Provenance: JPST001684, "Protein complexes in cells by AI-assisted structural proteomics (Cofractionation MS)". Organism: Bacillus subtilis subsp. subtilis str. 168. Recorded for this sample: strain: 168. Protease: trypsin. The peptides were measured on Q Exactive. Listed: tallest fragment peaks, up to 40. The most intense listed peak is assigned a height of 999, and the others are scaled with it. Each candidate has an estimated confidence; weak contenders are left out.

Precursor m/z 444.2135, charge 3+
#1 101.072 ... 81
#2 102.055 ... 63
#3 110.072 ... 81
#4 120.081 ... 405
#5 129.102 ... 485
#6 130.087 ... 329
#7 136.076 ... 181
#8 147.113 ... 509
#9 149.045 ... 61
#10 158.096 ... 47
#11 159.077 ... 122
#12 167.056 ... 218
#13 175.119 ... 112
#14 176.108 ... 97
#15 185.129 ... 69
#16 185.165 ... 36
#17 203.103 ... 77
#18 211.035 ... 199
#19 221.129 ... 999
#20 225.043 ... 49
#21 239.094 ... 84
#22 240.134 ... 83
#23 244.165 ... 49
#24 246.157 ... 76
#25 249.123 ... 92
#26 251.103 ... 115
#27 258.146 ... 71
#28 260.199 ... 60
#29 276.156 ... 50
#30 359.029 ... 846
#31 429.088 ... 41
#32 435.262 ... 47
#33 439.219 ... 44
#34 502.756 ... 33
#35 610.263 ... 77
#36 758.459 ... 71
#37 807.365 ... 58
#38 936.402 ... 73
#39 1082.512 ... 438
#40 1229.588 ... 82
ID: TFTEQREYEK (confidence 0.99)
Modified residues: none
Calculated mass: 1329.6201 Da
Precursor mass error: -1.1 ppm
From protein: Putative carbonic anhydrase YtiB (ytiB, O34872)
Position in protein: 13-22
Order not fixed by the main ion series: T3-E7
Ion assignments: 147.11: y1, 276.16: y2, 439.22: y3, 1082.51: y8, 1229.59: y9, 249.12: b2, 129.10: y1-H2O, 130.09: y1-NH3, 258.15: y2-H2O, 221.13: a2, 101.07: Imm-Q, 102.06: Imm-E, 120.08: Imm-F, 136.08: Imm-Y